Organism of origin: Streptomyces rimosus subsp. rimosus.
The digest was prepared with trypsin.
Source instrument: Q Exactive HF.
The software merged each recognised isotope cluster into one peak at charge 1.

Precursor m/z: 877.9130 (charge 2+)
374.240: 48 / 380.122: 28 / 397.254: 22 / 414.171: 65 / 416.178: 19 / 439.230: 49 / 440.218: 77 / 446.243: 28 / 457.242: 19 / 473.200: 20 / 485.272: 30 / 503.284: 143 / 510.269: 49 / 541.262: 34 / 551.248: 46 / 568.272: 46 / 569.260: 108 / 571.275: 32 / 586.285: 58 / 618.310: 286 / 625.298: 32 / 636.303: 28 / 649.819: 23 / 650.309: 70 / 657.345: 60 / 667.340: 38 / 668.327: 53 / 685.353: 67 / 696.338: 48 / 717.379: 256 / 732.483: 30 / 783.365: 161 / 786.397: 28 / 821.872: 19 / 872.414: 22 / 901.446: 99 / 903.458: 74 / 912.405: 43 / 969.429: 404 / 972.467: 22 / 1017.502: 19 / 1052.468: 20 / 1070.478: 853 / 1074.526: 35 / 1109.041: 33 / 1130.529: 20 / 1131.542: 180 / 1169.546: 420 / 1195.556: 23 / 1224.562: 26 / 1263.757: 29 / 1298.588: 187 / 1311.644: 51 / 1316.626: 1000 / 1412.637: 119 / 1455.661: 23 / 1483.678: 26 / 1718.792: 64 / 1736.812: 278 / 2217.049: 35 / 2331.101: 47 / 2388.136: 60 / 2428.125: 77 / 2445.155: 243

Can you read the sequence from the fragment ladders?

Neutral precursor mass: 1753.811 Da, from m/z 877.9130 at charge 2+.

Reading the y ions from the C-terminus, with water plus a proton (19.018) as the start:
y 439.230: +420.212 = an open gap
y 510.269: +71.039 = A
y 625.298: +115.029 = D
y 696.338: +71.040 = A
y 783.365: +87.027 = S
y 912.405: +129.040 = E
y 969.429: +57.024 = G
y 1070.478: +101.049 = T
y 1169.546: +99.068 = V
y 1298.588: +129.042 = E
y 1412.637: +114.049 = N
y 1483.678: +71.041 = A
From the final y ion to the whole peptide (MH+): 271.14 = a gap, perhaps D + R

b ions, from the N-terminus, starting at a proton (1.007):
b 457.242: +456.235 = an open gap
b 586.285: +129.043 = E
b 685.353: +99.068 = V
b 786.397: +101.044 = T
b 972.467: +186.070 = a gap, perhaps W, or A + D, or E + G
b 1130.529: +158.062 = a gap, perhaps A + S, or G + T

That gives [271.14]ANEVTGESADA[420.212]; these steps do not settle the rest.

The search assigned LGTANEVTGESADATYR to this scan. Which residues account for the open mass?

LGT weighs 271.153, for the gap of 271.14.
TYR weighs 420.212, for the gap of 420.212.
Total: 1753.812 Da calculated, 1753.811 Da from the precursor.

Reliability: firm, 99%
Labelled peaks: y3 at 439.230, y4 at 510.269, y5 at 625.298, y6 at 696.338, y7 at 783.365, y8 at 912.405, y9 at 969.429, y10 at 1070.478, y11 at 1169.546, y12 at 1298.588, y13 at 1412.637, y14 at 1483.678, b5 at 457.242, b6 at 586.285, b7 at 685.353, b8 at 786.397, b10 at 972.467, b12 at 1130.529, y10-H2O at 1052.468, b5-NH3 at 440.218, b6-H2O at 568.272, b6-NH3 at 569.260, b7-H2O at 667.340, b7-NH3 at 668.327, internal TANE at 416.178